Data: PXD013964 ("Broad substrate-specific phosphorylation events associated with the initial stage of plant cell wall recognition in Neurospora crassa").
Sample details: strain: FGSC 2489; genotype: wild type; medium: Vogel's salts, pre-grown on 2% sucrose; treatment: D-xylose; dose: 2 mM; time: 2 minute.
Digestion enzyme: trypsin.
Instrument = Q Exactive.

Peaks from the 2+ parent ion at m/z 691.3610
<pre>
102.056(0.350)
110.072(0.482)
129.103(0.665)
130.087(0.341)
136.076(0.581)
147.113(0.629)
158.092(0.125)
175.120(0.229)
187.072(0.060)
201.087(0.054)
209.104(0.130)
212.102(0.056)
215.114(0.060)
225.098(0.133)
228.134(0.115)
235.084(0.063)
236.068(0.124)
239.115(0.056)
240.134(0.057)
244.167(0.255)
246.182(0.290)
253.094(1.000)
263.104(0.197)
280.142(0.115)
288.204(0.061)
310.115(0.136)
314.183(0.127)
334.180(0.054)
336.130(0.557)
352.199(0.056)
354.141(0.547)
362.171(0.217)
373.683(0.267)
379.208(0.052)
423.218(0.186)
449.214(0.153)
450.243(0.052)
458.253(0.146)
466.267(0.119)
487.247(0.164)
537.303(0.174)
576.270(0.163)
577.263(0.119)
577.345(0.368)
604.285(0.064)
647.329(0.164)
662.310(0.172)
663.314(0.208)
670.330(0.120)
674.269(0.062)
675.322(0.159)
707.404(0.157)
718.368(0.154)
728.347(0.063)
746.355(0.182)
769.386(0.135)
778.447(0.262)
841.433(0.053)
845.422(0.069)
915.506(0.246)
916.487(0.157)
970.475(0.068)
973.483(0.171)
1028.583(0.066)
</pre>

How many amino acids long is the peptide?
It contains 13 residues.

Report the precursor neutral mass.
1380.707 Da, obtained as 2 × (m/z − 1.00728).

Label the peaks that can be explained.
immonium H: 110.072
y(1)-H2O: 129.103
y(1)-NH3: 130.087
immonium Y: 136.076
y(1): 147.113
internal HA: 209.104
a(2): 225.098
internal VAG: 228.134
b(2)-H2O: 235.084
internal HT: 239.115
y(2): 246.182
b(2): 253.094
internal HAA: 280.142
b(3)-H2O: 336.130
internal HTI: 352.199
b(3): 354.141
b(7)^2: 373.683
internal HAAV: 379.208
b(8)^2: 423.218
b(4)-H2O: 449.214
y(9)^2: 458.253
y(4): 466.267
b(10)^2: 487.247
y(5): 537.303
b(5): 604.285
a(6): 647.329
b(6): 675.322
y(7): 707.404
a(7): 718.368
b(7)-H2O: 728.347
b(7): 746.355
y(8): 778.447
b(8): 845.422
y(9): 915.506
b(10): 973.483
y(10): 1028.583

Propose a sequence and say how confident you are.
DHTIHAAVAGYVK
Posterior probability: 0.99

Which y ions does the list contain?
y1, y2, y4, y5, y7, y8, y9 and y10.